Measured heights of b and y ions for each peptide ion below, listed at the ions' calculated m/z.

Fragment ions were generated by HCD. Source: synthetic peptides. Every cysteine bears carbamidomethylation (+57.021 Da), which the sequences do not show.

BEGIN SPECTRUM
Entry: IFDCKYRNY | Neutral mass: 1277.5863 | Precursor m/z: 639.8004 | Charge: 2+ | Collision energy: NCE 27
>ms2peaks
182.081[3] = y1
261.160[18] = b2
296.124[3] = y2
372.195[1] = y5++
376.187[13] = b3
452.211[53] = y6++
492.242[7] = b7++
509.724[46] = y7++
536.217[3] = b4
549.263[16] = b8++
583.258[100] = y8++
615.289[39] = y4
664.312[3] = b5
743.383[23] = y5
827.376[5] = b6
903.414[38] = y6
983.477[5] = b7
1018.441[88] = y7
1165.510[25] = y8
END SPECTRUM

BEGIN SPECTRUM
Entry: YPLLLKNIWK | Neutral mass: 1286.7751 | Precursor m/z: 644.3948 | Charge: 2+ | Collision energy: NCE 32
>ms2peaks
147.113[20] = y1
261.123[31] = b2
333.192[24] = y2
374.207[20] = b3
401.253[1] = y6++
421.760[1] = b7++
446.276[3] = y3
457.795[6] = y7++
478.302[1] = b8++
487.292[13] = b4
514.337[13] = y8++
560.319[15] = y4
562.863[100] = y9++
571.342[2] = b9++
600.376[5] = b5
688.414[23] = y5
728.471[4] = b6
801.498[39] = y6
842.513[6] = b7
914.582[42] = y7
955.598[12] = b8
1027.666[32] = y8
1124.719[8] = y9
1141.677[5] = b9
END SPECTRUM

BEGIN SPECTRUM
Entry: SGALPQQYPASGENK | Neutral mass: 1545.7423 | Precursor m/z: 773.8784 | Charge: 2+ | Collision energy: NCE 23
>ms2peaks
216.098[25] = b3
261.156[3] = y2
329.182[21] = b4
426.235[1] = b5
447.220[3] = y4
534.252[2] = y5
554.293[2] = b6
609.791[100] = y11++
666.333[12] = y12++
682.352[5] = b7
701.852[1] = y13++
702.342[21] = y7
845.415[9] = b8
865.405[9] = y8
993.464[5] = y9
1121.522[2] = y10
1218.575[58] = y11
1286.601[2] = b13
END SPECTRUM

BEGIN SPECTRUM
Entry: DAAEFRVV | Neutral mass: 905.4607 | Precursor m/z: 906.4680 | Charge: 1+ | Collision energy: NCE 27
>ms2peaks
258.108[4] = b3
373.256[2] = y3
387.151[11] = b4
520.324[50] = y4
534.219[5] = b5
690.321[24] = b6
720.404[3] = y6
789.389[12] = b7
791.441[100] = y7
END SPECTRUM

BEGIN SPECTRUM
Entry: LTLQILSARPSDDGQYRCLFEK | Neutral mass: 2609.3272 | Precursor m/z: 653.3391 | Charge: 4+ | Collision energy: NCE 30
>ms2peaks
147.113[26] = y1
215.139[57] = b2
276.155[9] = y2
456.282[10] = b4
600.795[30] = y9++
614.625[4] = y15+++
643.635[32] = y16+++
658.309[18] = y10++
681.330[58] = y17+++
696.339[4] = y5
719.025[85] = y18+++
761.711[93] = y19+++
799.406[100] = y20+++
807.865[4] = y13++
833.088[44] = y21+++
921.434[5] = y15++
964.950[11] = y16++
1021.492[17] = y17++
1078.034[18] = y18++
END SPECTRUM

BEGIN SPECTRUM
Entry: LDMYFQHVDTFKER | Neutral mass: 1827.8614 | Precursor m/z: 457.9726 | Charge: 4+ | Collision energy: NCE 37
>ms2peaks
175.119[63] = y1
216.632[2] = y3++
229.118[22] = b2
290.166[4] = y4++
304.162[19] = y2
340.690[10] = y5++
360.159[2] = b3
398.203[7] = y6++
432.257[33] = y3
436.223[3] = y10+++
447.738[5] = y7++
516.267[64] = y8++
579.325[25] = y4
653.831[17] = y10++
680.373[69] = y5
735.362[17] = y11++
795.400[100] = y6
894.468[82] = y7
1031.527[48] = y8
1159.585[4] = y9
END SPECTRUM

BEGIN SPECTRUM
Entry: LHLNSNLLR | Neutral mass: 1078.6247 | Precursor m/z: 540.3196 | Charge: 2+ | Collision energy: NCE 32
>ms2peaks
175.119[21] = y1
251.150[100] = b2
288.203[6] = y2
364.234[19] = b3
401.287[3] = y3
478.277[3] = b4
483.778[9] = y8++
565.309[5] = b5
602.362[8] = y5
716.405[30] = y6
792.436[2] = b7
829.489[40] = y7
END SPECTRUM

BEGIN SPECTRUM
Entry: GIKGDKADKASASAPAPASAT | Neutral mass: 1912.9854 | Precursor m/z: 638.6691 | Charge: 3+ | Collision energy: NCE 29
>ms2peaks
120.066[15] = y1
171.113[1] = b2
191.103[10] = y2
278.135[4] = y3
299.208[1] = b3
349.172[1] = y4
356.229[1] = b4
393.211[1] = b8++
446.225[16] = y5
457.259[2] = b9++
471.256[3] = b5
492.777[3] = b10++
536.293[3] = b11++
571.812[5] = b12++
599.351[1] = b6
614.314[3] = y7
615.328[6] = b13++
650.846[28] = b14++
670.388[1] = b7
699.373[8] = b15++
734.891[100] = b16++
783.418[3] = b17++
785.415[3] = b8
818.936[17] = b18++
862.452[12] = b19++
897.971[4] = b20++
913.510[1] = b9
984.547[1] = b10
1071.579[1] = b11
1142.616[1] = b12
1229.648[1] = b13
1300.686[4] = b14
1468.775[1] = b16
END SPECTRUM

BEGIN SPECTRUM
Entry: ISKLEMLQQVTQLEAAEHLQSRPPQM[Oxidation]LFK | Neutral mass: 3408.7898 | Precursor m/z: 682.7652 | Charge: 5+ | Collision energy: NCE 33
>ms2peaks
147.113[50] = y1
201.123[61] = b2
204.136[5] = y3++
294.181[36] = y2
329.218[12] = b3
351.696[8] = b6++
407.265[7] = y3
408.238[11] = b7++
438.736[6] = y7++
442.302[14] = b4
472.268[27] = b8++
499.938[12] = y12+++
536.297[33] = b9++
542.952[5] = y13+++
554.301[12] = y4
560.303[8] = y9++
566.631[8] = y14+++
571.345[39] = b5
590.310[32] = y15+++
624.332[24] = y10++
633.324[33] = y16+++
671.019[46] = y17+++
680.874[22] = y11++
682.359[17] = y5
702.385[100] = b6
713.705[8] = y18+++
747.388[48] = y19+++
749.403[34] = y12++
764.407[26] = b20+++
780.411[21] = y20+++
813.925[20] = y13++
815.470[52] = b7
845.451[9] = b22+++
849.443[40] = y14++
876.465[36] = y7
884.962[60] = y15++
903.478[9] = y23+++
943.528[30] = b8
949.483[63] = y16++
1006.025[68] = y17++
1070.565[12] = y27+++
1071.587[24] = b9
1088.569[12] = b28+++
1119.598[11] = y9
1120.578[22] = y19++
1247.656[8] = y10
END SPECTRUM

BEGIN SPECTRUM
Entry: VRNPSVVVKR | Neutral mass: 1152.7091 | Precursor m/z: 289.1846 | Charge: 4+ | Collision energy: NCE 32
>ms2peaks
175.119[100] = y1
251.179[12] = y4++
256.177[27] = b2
262.173[5] = y7+++
300.713[3] = y5++
303.214[55] = y2
344.229[5] = y6++
370.220[24] = b3
402.282[86] = y3
501.351[93] = y4
554.305[3] = b5
600.419[17] = y5
687.451[19] = y6
END SPECTRUM

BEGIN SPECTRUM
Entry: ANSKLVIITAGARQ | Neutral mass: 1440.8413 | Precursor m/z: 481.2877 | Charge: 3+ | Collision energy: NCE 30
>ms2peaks
147.076[47] = y1
186.087[4] = b2
302.164[3] = y6++
303.178[5] = y2
374.215[11] = y3
431.236[100] = y4
502.273[74] = y5
514.298[8] = b5
603.321[99] = y6
613.367[38] = b6
716.405[19] = y7
726.451[61] = b7
839.535[10] = b8
END SPECTRUM

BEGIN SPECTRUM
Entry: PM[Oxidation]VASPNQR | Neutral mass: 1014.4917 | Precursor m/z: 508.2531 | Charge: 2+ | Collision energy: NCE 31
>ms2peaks
175.119[6] = y1
245.095[71] = b2
303.178[1] = y2
344.164[20] = b3
415.201[8] = b4
459.727[5] = y8++
502.233[4] = b5
514.273[30] = y4
601.305[43] = y5
672.342[81] = y6
771.411[100] = y7
918.446[17] = y8
END SPECTRUM

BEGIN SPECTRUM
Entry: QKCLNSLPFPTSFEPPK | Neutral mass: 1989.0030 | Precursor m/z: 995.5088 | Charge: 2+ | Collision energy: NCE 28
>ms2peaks
147.113[5] = y1
244.166[4] = y2
341.218[70] = y3
417.191[10] = b3
470.261[3] = y4
525.269[3] = y9++
530.276[4] = b4
844.435[22] = b7
902.462[27] = y8
931.479[11] = y16++
1088.556[5] = b9
1146.583[100] = y10
1259.667[16] = y11
1346.699[15] = y12
1649.799[9] = b14
END SPECTRUM